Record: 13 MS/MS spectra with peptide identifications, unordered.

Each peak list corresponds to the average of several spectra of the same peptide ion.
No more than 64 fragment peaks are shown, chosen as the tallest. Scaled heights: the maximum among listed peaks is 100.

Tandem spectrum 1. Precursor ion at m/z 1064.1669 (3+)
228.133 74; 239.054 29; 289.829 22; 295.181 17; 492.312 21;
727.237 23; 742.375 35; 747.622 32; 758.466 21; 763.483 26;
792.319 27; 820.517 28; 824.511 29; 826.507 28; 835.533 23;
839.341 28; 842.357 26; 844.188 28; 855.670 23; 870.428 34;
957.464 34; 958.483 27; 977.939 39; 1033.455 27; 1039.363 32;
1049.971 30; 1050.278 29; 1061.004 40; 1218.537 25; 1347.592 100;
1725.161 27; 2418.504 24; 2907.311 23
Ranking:
- INLPGMQFGLIWDGDSVETC[+57.0215]SGAFGDYLK (prob. 0.90)
PTMs: carbamidomethylation on C20
Chemical formula: C143H212N34O45S2
Cleavages seen: 7 of 28
Source protein: Beta-1,6-galactofuranosyltransferase WbbI (wbbI, P37749)
Assigned peaks:
mz,ion
228.133,b2
742.375,y6
870.428,y8
957.464,y9
958.483,b9
1218.537,y11
1347.592,y12

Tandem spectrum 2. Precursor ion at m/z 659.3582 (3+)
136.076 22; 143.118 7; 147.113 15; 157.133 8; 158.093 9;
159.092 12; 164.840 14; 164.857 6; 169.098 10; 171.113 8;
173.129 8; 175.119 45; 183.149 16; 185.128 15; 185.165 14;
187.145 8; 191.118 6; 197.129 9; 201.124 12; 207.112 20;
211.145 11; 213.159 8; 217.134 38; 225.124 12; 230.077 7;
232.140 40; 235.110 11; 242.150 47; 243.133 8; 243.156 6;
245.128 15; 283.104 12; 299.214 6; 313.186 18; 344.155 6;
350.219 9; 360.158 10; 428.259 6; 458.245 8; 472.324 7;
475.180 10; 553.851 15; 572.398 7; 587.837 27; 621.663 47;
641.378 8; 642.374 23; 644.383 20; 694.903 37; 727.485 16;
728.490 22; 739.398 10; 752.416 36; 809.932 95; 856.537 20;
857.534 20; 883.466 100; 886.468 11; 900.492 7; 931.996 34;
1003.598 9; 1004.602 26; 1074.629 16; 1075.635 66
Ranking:
- IPFDDTLGSLTARPGFLR (prob. 0.90)
PTMs: none
Chemical formula: C90H142N24O26
Cleavages seen: 8 of 17
Source protein: Putative beta-xylosidase (yagH, P77713)
Assigned peaks:
mz,ion
158.093,y1-NH3
175.119,y1
183.149,a2
211.145,b2
360.158,int. PFD
458.245,int. RPGF
475.180,int. PFDD
587.837,y11++
621.663,y17+++
644.383,y12++
694.903,y13++
752.416,y14++
809.932,y15++
883.466,y16++
900.492,y8-NH3
931.996,y17++

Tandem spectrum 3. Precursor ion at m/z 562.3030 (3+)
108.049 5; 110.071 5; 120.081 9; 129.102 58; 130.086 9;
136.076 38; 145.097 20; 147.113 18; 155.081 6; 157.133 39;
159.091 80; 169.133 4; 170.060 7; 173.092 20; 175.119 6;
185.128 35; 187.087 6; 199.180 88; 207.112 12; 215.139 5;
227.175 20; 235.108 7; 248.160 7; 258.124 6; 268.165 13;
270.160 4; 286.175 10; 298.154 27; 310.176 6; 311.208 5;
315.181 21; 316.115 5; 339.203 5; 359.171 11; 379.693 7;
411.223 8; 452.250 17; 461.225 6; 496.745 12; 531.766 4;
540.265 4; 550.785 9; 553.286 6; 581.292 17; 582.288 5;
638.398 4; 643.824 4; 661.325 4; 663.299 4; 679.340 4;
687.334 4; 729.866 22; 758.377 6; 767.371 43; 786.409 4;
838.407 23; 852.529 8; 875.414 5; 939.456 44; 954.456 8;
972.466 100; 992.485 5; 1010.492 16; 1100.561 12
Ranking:
- IITAWKPSTFETYK (prob. 0.99)
PTMs: none
Chemical formula: C81H121N17O22
Cleavages seen: 12 of 13
Assigned peaks:
mz,ion
120.081,Imm-F
129.102,y1-H2O
130.086,y1-NH3
136.076,Imm-Y
145.097,int. TA-CO
147.113,y1
155.081,int. TA-H2O
159.091,Imm-W
173.092,int. TA
199.180,a2
215.139,int. IT
227.175,b2
258.124,int. AW
268.165,int. ITA-H2O
286.175,int. ITA
310.176,y2
315.181,int. WK
359.171,int. TAW
411.223,y3
540.265,y4
550.785,y9++
643.824,y10++
663.299,int. PSTFET
679.340,y11++
687.334,y5
729.866,y12++
786.409,y13++
875.414,y7
954.456,y8-H2O
972.466,y8
1100.561,y9

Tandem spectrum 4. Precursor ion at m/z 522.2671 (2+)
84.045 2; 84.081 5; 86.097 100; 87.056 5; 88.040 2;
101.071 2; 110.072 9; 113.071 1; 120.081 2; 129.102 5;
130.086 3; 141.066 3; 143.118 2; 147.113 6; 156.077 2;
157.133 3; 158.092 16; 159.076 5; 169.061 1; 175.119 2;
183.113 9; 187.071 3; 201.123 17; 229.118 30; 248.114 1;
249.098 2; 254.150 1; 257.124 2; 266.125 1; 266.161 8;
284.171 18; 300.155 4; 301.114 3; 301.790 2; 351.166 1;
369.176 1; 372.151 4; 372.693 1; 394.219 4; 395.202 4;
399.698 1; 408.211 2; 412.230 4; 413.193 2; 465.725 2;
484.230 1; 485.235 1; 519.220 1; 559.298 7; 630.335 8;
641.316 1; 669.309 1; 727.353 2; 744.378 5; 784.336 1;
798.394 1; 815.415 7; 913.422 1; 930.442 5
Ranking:
- IDANAFQHK (prob. 0.99)
PTMs: none
Chemical formula: C46H70N14O14
Cleavages seen: 8 of 8
Source protein: D-methionine-binding lipoprotein MetQ (metQ, P28635)
Assigned peaks:
mz,ion
84.045,Imm-Q-NH3
84.081,Imm-K-NH3
86.097,Imm-L/I
87.056,Imm-N
88.040,Imm-D
101.071,Imm-Q
110.072,Imm-H
120.081,Imm-F
129.102,y1-H2O
130.086,y1-NH3
147.113,y1
159.076,int. DA-CO
187.071,int. DA
201.123,a2
229.118,b2
257.124,int. ANA
266.125,int. QH
266.161,y2-H2O
284.171,y2
300.155,b3
301.114,int. DAN
372.151,int. DANA
372.693,y6++
394.219,y3-H2O
395.202,y3-NH3
399.698,y7-NH3++
408.211,y7++
412.230,y3
413.193,int. FQH
465.725,y8++
484.230,int. AFQH
485.235,b5
559.298,y4
630.335,y5
727.353,y6-NH3
744.378,y6
798.394,y7-NH3
815.415,y7
913.422,y8-NH3
930.442,y8

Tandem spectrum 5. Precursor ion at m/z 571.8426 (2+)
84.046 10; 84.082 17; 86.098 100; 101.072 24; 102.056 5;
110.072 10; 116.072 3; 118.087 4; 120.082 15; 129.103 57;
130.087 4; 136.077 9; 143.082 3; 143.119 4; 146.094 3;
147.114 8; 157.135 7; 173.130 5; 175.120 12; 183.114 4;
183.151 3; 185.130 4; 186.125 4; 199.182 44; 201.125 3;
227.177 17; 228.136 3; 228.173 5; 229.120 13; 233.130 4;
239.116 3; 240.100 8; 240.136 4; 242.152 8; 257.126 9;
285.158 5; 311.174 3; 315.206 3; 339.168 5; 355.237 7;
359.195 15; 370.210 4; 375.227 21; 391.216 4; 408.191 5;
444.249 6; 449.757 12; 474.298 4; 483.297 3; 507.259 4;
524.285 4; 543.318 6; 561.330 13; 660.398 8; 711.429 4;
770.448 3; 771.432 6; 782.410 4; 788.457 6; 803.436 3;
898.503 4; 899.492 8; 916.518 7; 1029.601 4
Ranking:
- ILQQVSVKEV (prob. 0.99)
PTMs: none
Chemical formula: C51H91N13O16
Cleavages seen: 8 of 9
Assigned peaks:
mz,ion
84.046,Imm-E-H2O
84.082,Imm-K-NH3
86.098,Imm-L/I
101.072,Imm-Q
102.056,Imm-E
118.087,y1
199.182,a2
227.177,b2
228.136,int. QV
228.173,int. VK
229.120,y2-H2O
242.152,int. LQ
257.126,int. QQ
315.206,int. SVK
355.237,b3
370.210,int. LQQ
375.227,y3
444.249,int. SVKE
449.757,y8-H2O++
474.298,y4
483.297,b4
543.318,y5-H2O
561.330,y5
660.398,y6
770.448,y7-H2O
771.432,y7-NH3
788.457,y7
898.503,y8-H2O
899.492,y8-NH3
916.518,y8
1029.601,y9

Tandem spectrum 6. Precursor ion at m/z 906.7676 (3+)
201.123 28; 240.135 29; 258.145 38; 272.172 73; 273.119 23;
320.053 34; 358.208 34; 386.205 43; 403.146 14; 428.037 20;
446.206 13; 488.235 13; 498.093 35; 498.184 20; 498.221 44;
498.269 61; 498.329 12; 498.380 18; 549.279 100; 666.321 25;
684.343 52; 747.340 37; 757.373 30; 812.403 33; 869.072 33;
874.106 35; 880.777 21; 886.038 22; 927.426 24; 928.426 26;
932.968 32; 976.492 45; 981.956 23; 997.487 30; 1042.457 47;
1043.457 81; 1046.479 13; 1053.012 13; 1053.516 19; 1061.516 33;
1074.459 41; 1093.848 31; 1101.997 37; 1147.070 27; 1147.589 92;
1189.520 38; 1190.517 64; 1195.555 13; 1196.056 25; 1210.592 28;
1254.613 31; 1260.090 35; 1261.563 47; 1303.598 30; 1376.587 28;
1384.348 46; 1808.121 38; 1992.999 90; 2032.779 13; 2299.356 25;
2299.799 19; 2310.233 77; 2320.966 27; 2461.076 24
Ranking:
- ISGAGIQESHVHDVTITKES[+79.9663]PNYR (prob. 0.90)
PTMs: phosphorylation on S20
Chemical formula: C113H181N34O42P
Cleavages seen: 10 of 23
Source protein: Inosine-5'-monophosphate dehydrogenase (guaB, P0ADG7)
Assigned peaks:
mz,ion
201.123,b2
240.135,b3-H2O
258.145,b3
273.119,int. SGAG
358.208,a5
386.205,b5
549.279,y4
666.321,b13++
747.340,y6-H3PO4
757.373,b15-H2O++
869.072,y23+++
874.106,parent-H3PO4+++
932.968,y16-H3PO4++
976.492,y8-H3PO4
981.956,y16++
997.487,y17-H3PO4++
1046.479,y17++
1074.459,y8
1101.997,y18-NH3++
1195.555,y20++
1196.056,y20++ isotope
1210.592,y22-H3PO4++

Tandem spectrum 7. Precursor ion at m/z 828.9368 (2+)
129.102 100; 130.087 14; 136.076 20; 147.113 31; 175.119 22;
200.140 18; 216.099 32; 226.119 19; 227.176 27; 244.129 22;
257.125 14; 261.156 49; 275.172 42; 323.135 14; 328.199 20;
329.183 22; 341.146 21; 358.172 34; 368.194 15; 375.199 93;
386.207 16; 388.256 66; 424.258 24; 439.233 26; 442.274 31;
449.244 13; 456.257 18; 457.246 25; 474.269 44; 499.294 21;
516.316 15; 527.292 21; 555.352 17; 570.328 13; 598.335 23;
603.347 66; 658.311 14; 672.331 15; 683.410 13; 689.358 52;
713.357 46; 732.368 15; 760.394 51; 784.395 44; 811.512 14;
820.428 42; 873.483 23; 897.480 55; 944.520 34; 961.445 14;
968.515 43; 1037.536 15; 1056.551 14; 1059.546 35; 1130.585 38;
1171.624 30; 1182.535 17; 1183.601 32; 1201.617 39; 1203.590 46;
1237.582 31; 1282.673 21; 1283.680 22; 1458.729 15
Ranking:
- KAGAQAADALASQVNNK (prob. 0.99)
PTMs: none
Chemical formula: C68H117N23O25
Cleavages seen: 13 of 16
Assigned peaks:
mz,ion
129.102,y1-H2O
130.087,y1-NH3
147.113,y1
200.140,b2
216.099,int. SQ
244.129,y2-NH3
257.125,int. GAQ
261.156,y2
328.199,b4
358.172,y3-NH3
375.199,y3
386.207,int. ASQV
439.233,b5-NH3
449.244,b10++
456.257,b5
457.246,y4-NH3
474.269,y4
499.294,a6
527.292,b6
570.328,a7
598.335,b7
672.331,y6-NH3
689.358,y6
713.357,b8
760.394,y7
784.395,b9
820.428,parent-NH3++
873.483,y8
897.480,b10
944.520,y9
968.515,b11
1037.536,b12-H2O
1059.546,y10
1130.585,y11
1183.601,b13
1201.617,y12
1282.673,b14
1283.680,b14 isotope

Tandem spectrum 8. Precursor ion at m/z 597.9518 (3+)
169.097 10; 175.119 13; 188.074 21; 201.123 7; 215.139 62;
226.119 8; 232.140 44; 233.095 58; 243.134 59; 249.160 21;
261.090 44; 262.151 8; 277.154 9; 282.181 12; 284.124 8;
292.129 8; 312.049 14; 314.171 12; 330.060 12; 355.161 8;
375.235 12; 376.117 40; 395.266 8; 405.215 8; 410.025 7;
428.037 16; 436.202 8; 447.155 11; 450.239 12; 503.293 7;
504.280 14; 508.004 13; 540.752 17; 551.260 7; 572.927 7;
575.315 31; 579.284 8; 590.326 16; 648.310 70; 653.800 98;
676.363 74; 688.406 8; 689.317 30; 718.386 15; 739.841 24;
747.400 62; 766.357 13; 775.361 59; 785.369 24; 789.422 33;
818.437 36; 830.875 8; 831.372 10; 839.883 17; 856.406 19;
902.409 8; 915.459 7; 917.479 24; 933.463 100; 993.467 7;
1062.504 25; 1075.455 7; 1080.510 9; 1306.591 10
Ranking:
- IEATAPESHAHPGFDGR (prob. 0.99)
PTMs: none
Chemical formula: C77H114N24O26
Cleavages seen: 13 of 16
Source protein: 2-octaprenyl-6-methoxyphenol hydroxylase (ubiH, P25534)
Assigned peaks:
mz,ion
169.097,int. AP
175.119,y1
215.139,a2
232.140,y2
243.134,b2
314.171,b3
540.752,y10++
551.260,y5
648.310,y6
653.800,y12++
689.317,y13++
739.841,y14++
766.357,y15-H2O++
775.361,y15++
785.369,y7
830.875,y16-H2O++
831.372,y16-NH3++
839.883,y16++
856.406,y8
993.467,y9
1306.591,y12

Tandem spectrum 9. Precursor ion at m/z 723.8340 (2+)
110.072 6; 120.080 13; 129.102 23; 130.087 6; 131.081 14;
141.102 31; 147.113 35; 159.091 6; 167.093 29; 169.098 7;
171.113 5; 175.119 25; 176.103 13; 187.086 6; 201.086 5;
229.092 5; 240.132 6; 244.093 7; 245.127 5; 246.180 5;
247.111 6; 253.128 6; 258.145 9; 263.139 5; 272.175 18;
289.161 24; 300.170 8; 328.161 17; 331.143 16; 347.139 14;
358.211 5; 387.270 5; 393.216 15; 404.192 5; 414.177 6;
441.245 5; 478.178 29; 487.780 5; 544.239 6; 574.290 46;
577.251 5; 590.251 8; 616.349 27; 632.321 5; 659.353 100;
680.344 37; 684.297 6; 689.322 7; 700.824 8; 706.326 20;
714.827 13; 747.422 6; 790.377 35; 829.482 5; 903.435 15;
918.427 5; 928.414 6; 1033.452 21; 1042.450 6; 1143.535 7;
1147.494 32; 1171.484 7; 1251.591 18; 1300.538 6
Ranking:
- IWNDQTVDADNR (prob. 0.99)
PTMs: none
Chemical formula: C60H91N19O23
Cleavages seen: 9 of 11
Source protein: L-amino acid N-acyltransferase MnaT (mnaT, P76112)
Assigned peaks:
mz,ion
159.091,Imm-W
175.119,y1
272.175,a2
289.161,y2
300.170,b2
404.192,y3
590.251,y5
689.322,y6
714.827,parent-H2O++
790.377,y7
918.427,y8
1033.452,y9
1147.494,y10

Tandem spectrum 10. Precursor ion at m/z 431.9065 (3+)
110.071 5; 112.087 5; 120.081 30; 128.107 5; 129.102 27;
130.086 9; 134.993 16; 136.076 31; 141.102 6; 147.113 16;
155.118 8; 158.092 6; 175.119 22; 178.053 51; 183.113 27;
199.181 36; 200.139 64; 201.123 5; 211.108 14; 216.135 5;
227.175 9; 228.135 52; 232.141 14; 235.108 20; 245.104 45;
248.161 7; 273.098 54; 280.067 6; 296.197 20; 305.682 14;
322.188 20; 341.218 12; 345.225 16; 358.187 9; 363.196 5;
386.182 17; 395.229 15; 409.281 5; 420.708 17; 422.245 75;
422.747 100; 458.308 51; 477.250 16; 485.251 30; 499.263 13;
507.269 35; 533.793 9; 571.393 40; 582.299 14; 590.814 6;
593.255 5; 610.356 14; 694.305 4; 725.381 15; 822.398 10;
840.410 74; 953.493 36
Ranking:
- INLIDDSKFTK (prob. 0.99)
PTMs: none
Chemical formula: C58H96N14O19
Cleavages seen: 9 of 10
Assigned peaks:
mz,ion
120.081,Imm-F
129.102,y1-H2O
130.086,y1-NH3
147.113,y1
200.139,a2
211.108,b2-NH3
228.135,b2
248.161,y2
305.682,y5++
341.218,b3
363.196,y6++
395.229,y3
420.708,y7++
477.250,y8++
533.793,y9++
582.299,y10-NH3++
590.814,y10++
610.356,y5
725.381,y6
822.398,y7-H2O
840.410,y7
953.493,y8

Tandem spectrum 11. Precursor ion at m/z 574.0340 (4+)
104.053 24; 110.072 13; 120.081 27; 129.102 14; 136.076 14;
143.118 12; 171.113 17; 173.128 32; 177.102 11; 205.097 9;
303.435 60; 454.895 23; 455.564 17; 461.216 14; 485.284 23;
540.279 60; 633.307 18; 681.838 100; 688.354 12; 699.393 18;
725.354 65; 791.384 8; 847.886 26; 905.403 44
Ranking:
- IGLSLDGGMSPADWRHDVNPR (prob. 0.90)
PTMs: none
Chemical formula: C98H153N31O31S
Cleavages seen: 7 of 20
Source protein: Putative acyl-CoA thioester hydrolase YbhC (ybhC, P46130)
Assigned peaks:
mz,ion
104.053,Imm-M
110.072,Imm-H
143.118,a2
171.113,b2
454.895,y11+++
485.284,y4
540.279,y8++
633.307,y10++
681.838,y11++
725.354,y12++
905.403,y16++

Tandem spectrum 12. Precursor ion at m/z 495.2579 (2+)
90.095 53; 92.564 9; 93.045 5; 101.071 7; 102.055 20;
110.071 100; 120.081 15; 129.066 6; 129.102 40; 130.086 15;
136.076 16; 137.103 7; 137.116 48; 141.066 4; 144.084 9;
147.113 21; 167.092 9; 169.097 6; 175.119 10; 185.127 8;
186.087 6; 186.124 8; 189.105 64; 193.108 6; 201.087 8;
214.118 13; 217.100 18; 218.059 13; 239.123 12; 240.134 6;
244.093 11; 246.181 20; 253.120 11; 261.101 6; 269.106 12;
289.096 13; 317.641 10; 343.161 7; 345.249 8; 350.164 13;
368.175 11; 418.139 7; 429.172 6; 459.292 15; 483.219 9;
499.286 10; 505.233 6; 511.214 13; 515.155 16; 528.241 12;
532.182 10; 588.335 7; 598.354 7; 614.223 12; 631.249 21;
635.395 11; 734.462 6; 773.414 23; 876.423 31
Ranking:
- ICGGAENVVK (prob. 0.99)
PTMs: none
Chemical formula: C41H72N12O14S
Cleavages seen: 7 of 9
Source protein: Prophage lipoprotein Bor homolog (borD, P77330)
Assigned peaks:
mz,ion
102.055,Imm-E
129.102,y1-H2O
130.086,y1-NH3
147.113,y1
186.087,int. GGA
189.105,a2
217.100,b2
218.059,int. CGG
246.181,y2
289.096,int. CGGA
343.161,int. ENV
345.249,y3
459.292,y4
588.335,y5
773.414,y8
876.423,y9

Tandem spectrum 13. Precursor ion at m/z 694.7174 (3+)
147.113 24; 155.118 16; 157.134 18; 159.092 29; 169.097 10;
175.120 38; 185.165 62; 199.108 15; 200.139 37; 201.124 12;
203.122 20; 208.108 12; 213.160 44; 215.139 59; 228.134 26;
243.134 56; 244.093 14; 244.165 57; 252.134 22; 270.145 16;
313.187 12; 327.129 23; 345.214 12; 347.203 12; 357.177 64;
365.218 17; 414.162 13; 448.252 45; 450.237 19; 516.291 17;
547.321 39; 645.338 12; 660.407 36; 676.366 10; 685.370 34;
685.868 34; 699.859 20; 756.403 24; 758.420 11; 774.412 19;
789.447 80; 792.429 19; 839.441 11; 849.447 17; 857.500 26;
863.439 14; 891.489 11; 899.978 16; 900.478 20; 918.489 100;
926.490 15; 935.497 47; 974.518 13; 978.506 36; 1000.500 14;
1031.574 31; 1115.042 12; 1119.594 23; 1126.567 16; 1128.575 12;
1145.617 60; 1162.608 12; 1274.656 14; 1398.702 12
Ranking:
- IVATSVLGEVLHC[+57.0215]KGELTR (prob. 0.90)
PTMs: carbamidomethylation on C13
Chemical formula: C90H156N26O28S
Cleavages seen: 8 of 18
Source protein: HTH-type transcriptional regulator MalT (malT, P06993)
Assigned peaks:
mz,ion
175.120,y1
185.165,a2
213.160,b2
699.859,y12++
756.403,y13++
774.412,b15-NH3++
849.447,y15++
863.439,y7
899.978,y16++
900.478,y16++ isotope
926.490,y17-H2O++
935.497,y17++
1000.500,y8
1398.702,y12

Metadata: The sample is from Escherichia coli. Fragmented using HCD.